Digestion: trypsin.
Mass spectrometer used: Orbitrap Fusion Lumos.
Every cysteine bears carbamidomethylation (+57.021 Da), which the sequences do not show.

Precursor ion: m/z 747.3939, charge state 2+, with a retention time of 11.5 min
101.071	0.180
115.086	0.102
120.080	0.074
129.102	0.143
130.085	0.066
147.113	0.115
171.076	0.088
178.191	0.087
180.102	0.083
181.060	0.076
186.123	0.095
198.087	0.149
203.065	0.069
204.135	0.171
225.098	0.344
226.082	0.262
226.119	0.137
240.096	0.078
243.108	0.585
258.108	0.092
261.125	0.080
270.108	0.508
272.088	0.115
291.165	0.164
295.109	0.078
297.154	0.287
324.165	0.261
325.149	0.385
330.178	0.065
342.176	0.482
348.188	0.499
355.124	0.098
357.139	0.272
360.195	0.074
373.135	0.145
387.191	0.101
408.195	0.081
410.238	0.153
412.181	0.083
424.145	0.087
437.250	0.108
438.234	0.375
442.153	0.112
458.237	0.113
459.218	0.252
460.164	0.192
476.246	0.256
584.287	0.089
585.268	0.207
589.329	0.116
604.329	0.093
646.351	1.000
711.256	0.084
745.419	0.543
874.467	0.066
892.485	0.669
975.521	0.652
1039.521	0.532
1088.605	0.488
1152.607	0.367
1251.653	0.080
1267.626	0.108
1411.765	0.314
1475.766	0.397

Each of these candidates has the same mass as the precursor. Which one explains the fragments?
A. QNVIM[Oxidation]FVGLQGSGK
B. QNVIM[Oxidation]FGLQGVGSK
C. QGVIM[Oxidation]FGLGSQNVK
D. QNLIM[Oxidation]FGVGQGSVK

Selected: A, QNVIM[Oxidation]FVGLQGSGK. Count of matched b and y ions: 13 for A, 9 for B, 2 for C and 3 for D.

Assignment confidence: 99%
Fragment ions: 101.071 a(1) | 120.080 imm F | 129.102 y(1)-H2O | 130.085 y(1)-NH3 | 147.113 y(1) | 186.123 y(2)-H2O | 204.135 y(2) | 225.098 b(2)-H2O | 226.082 b(2)-NH3 | 243.108 b(2) | 261.125 internal-IM[Oxidation] | 291.165 y(3) | 295.109 internal-M[Oxidation]F | 324.165 b(3)-H2O | 325.149 b(3)-NH3 | 330.178 y(4)-H2O | 342.176 b(3) | 348.188 y(4) | 360.195 internal-VIM[Oxidation] | 408.195 internal-IM[Oxidation]F | 437.250 b(4)-H2O | 438.234 b(4)-NH3 | 458.237 y(5)-H2O | 459.218 y(5)-NH3 | 476.246 y(5) | 584.287 b(5)-H2O | 585.268 b(5)-NH3 | 589.329 y(6) | 646.351 y(7) | 745.419 y(8) | 892.485 y(9) | 975.521 y(10)-CH4SO | 1039.521 y(10) | 1088.605 y(11)-CH4SO | 1152.607 y(11)